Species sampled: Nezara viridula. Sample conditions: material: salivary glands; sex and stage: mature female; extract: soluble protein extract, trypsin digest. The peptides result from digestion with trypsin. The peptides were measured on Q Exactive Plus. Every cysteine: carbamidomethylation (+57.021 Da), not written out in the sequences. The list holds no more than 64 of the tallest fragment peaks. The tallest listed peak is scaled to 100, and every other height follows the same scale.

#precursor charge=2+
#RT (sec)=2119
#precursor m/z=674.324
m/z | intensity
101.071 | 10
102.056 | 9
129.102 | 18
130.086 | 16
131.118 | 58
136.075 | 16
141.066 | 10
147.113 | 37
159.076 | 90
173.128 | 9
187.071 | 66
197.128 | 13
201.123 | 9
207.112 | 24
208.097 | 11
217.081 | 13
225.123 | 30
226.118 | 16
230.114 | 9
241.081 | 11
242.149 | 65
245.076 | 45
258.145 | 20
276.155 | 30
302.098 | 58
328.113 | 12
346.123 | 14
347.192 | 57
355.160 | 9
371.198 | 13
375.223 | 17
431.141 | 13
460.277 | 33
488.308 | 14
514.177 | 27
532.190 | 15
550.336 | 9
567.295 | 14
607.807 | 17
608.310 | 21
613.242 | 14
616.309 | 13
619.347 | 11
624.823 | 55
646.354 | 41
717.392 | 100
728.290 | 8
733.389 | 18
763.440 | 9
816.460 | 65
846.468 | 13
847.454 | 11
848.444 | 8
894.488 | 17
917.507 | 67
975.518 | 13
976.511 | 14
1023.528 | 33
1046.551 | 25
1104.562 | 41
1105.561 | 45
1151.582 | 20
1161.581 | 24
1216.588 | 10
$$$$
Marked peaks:
m/z 147.113: y_1
m/z 276.155: y_2
m/z 347.192: y_3
m/z 460.277: y_4
m/z 646.354: y_5
m/z 717.392: y_6
m/z 816.460: y_7
m/z 917.507: y_8
m/z 1046.551: y_9
m/z 1161.581: y_10
m/z 187.071: b_2
m/z 302.098: b_3
m/z 431.141: b_4
m/z 532.190: b_5
m/z 129.102: y_1-H2O
m/z 130.086: y_1-NH3
m/z 258.145: y_2-H2O
m/z 607.807: y_11-H2O++
m/z 514.177: b_5-H2O
m/z 613.242: b_6-H2O
m/z 159.076: a_2
m/z 173.128: int(TV-CO)
m/z 201.123: int(TV)
m/z 217.081: int(DE-CO)
m/z 245.076: int(DE)
m/z 328.113: int(DET-H2O)
m/z 346.123: int(DET)
m/z 102.056: E immonium
m/z 608.310: y_11-H2O++ iso1
Best candidate: DADETVAWIAEK
ID confidence: 0.99
Modified residues: none
Monoisotopic mass: 1346.6354 Da
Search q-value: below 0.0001
Organism: Nezara viridula
Observed mass: 1346.633 Da